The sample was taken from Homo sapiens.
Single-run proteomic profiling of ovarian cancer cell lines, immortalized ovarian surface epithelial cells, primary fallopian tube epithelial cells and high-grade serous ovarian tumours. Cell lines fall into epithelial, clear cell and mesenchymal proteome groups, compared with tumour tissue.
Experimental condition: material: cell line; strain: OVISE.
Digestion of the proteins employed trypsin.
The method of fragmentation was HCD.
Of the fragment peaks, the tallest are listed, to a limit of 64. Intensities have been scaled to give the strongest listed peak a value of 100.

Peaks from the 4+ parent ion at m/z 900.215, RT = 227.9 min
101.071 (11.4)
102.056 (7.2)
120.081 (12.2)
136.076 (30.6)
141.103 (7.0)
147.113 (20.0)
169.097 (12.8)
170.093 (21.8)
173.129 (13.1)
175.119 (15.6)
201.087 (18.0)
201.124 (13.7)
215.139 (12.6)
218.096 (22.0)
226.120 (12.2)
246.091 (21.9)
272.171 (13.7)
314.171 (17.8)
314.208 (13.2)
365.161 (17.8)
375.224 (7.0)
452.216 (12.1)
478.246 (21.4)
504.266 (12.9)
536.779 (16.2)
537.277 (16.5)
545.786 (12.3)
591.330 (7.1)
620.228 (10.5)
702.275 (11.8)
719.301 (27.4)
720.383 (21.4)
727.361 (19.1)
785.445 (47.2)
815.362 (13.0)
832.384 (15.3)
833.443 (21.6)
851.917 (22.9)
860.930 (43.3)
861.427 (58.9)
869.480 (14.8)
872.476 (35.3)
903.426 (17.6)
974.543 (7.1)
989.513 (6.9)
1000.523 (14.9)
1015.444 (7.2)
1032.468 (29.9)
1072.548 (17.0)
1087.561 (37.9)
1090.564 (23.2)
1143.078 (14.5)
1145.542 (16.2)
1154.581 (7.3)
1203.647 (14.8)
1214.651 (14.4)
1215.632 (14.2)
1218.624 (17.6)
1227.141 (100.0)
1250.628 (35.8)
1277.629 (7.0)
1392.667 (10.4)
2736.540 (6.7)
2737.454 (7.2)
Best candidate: NMDTSAVLAEIPAGPGREPVQTLYSQSPALELDK (prob. 90%)
Elemental formula: C156H253N41O54S; Calculated monoisotopic mass: 3596.8032 Da; Explained intensity: 56%; Protein match: Nuclear receptor-binding protein (NRBP1, Q9UHY1)
Labelled peaks: 1227.141 y23^2+, 785.445 y7, 1087.561 y10, 1250.628 y11, 872.476 y8, 136.076 imm(Y), 1032.468 b10, 719.301 b7, 218.096 a2, 246.091 b2, 147.113 y1, 201.087 internal AE, 314.171 internal LAE, 903.426 b9, 1218.624 y23-17^2+, 537.277 internal PGREP, 1145.542 b11, 832.384 b8, 1000.523 y9, 1143.078 y21^2+, 815.362 b8-17, 504.266 y4, 169.097 internal PA, 215.139 internal TL, 226.120 internal PAG, 702.275 b7-17, 101.071 imm(Q), 620.228 b6, 102.056 imm(E), 1015.444 b10-17, 141.103 internal PA-28, 375.224 y3